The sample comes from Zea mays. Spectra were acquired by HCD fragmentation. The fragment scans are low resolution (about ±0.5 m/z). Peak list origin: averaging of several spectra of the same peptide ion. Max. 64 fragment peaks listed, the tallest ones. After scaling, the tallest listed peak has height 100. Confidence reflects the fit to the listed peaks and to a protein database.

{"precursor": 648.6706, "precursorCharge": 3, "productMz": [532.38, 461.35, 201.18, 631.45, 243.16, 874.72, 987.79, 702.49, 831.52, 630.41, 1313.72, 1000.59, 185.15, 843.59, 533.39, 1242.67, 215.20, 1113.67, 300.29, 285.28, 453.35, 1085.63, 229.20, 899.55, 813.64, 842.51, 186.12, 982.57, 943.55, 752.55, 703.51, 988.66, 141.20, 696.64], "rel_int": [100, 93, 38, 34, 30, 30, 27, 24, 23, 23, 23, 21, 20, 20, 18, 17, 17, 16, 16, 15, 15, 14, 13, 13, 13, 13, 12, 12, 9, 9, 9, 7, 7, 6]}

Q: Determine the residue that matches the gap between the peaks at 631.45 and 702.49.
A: The spacing comes out at 71.04. That corresponds to alanine (A), residue mass 71.04.

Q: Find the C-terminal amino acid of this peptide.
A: R, that is, arginine.

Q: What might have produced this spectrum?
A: SLVWEHFTIEAVAGGATR (prob. 99%)

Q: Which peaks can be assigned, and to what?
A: 201.18 = b2 | 300.29 = b3 | 461.35 = y5 | 532.38 = y6 | 533.39 = y6 13C | 631.45 = y7 | 702.49 = y8 | 703.51 = y8 13C | 752.55 = b6 | 831.52 = y9 | 899.55 = b7 | 982.57 = b8-H2O | 1000.59 = b8 | 1113.67 = b9 | 1242.67 = b10 | 1313.72 = b11

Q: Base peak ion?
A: The identity of the m/z 532.38 peak is y6: the last 6 residues (AGGATR), charge 1+.